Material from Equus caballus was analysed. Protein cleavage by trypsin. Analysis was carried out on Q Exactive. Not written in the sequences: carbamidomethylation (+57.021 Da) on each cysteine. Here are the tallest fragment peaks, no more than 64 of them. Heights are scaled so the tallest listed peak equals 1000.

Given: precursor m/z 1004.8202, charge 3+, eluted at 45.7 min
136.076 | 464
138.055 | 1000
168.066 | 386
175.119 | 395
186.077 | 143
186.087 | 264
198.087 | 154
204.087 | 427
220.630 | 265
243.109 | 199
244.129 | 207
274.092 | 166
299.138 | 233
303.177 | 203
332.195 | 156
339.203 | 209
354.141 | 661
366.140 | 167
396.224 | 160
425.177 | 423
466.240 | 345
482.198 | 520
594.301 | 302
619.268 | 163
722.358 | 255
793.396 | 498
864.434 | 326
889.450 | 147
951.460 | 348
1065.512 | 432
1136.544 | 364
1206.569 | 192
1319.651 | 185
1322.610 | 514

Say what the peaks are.
175.119 is y(1) +R | 303.177 is y(2) +Q | 466.240 is y(3) +Y | 594.301 is y(4) +Q | 722.358 is y(5) +Q | 793.396 is y(6) +A | 864.434 is y(7) +A | 951.460 is y(8) +S | 1065.512 is y(9) +N | 1136.544 is y(10) +A | 1322.610 is y(12) +DA | 354.141 is b(4) | 425.177 is b(5) +A | 482.198 is b(6) +G | 1206.569 is b(12) | 1319.651 is b(13) +L | 198.087 is a(3) | 186.087 is internal GQ | 243.109 is internal GGQ | 244.129 is internal SGV | 339.203 is internal PLQ | 396.224 is internal GPLQ | 136.076 is imm. Y

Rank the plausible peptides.
[-17.0265]-QGGQAGPLQKEELQSGVDAANSAAQQYQR, 0.99

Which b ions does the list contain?
b4, b5, b6, b12 and b13.

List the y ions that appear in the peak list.
y1, y2, y3, y4, y5, y6, y7, y8, y9, y10 and y12.

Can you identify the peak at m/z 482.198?
Ion: b(6). m/z: 482.198. Corresponds to the first 6 residues (QGGQAG), charge 1+.